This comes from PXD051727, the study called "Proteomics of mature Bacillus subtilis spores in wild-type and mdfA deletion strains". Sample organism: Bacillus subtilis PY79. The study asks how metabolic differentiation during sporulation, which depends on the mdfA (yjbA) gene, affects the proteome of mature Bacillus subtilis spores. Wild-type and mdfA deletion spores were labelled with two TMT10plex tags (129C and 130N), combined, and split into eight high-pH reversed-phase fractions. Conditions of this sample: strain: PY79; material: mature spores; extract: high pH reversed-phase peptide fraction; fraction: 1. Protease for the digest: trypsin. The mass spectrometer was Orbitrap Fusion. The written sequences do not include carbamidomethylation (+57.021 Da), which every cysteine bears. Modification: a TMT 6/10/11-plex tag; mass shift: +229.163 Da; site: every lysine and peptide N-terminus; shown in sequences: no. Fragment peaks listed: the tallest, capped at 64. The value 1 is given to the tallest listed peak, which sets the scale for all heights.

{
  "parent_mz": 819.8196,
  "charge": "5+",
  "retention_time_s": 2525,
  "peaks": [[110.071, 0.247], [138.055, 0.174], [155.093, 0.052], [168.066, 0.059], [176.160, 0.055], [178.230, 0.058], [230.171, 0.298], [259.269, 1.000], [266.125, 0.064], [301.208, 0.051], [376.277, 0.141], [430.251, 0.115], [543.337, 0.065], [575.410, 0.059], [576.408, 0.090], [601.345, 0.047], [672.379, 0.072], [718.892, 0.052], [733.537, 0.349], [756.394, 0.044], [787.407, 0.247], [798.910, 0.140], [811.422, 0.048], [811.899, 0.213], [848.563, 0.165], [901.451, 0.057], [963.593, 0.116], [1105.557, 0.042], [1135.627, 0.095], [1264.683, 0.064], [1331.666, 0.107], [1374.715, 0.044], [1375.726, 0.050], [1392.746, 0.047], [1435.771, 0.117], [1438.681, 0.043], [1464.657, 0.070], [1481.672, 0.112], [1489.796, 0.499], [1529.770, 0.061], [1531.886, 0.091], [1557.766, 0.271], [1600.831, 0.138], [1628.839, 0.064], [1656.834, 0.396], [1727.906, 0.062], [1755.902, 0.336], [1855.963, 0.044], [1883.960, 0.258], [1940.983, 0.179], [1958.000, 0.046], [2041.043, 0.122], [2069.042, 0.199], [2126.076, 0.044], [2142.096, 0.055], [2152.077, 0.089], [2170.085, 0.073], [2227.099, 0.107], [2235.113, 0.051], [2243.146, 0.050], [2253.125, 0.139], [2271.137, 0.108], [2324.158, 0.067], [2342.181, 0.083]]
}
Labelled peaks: y1 (376.277), y2 (733.537), b1 (301.208), b2 (430.251), b3 (543.337), b4 (672.379), b5 (787.407), b6 (901.451), b11 (1557.766), b12 (1656.834), b13 (1755.902), b14 (1883.960), b15 (1940.983), b16 (2069.042), b17 (2170.085), b18 (2271.137), b19 (2342.181), b17-H2O (2152.077), b18-H2O (2253.125), b19-H2O (2324.158), a11 (1529.770), a12 (1628.839), a13 (1727.906), a14 (1855.963), a16 (2041.043), a17 (2142.096), a18 (2243.146), internal HQ (266.125), immonium H (110.071), cleaved tag (230.171)
Best candidate: AEIEN[Deamidated]NLEREEVVQGQTTAHQPQEGDDNKK
Estimated confidence: 50%
Could also be: AEIENNLEREEVVQGQTTAHQPQEGDDN[Deamidated]KK (45%)
The fragments leave the site open.
Protein match: Protein translocase subunit SecA (secA, P28366) | Protein positions: 778-807 | Protein's organism: Bacillus subtilis | Precursor neutral mass: 4094.062 Da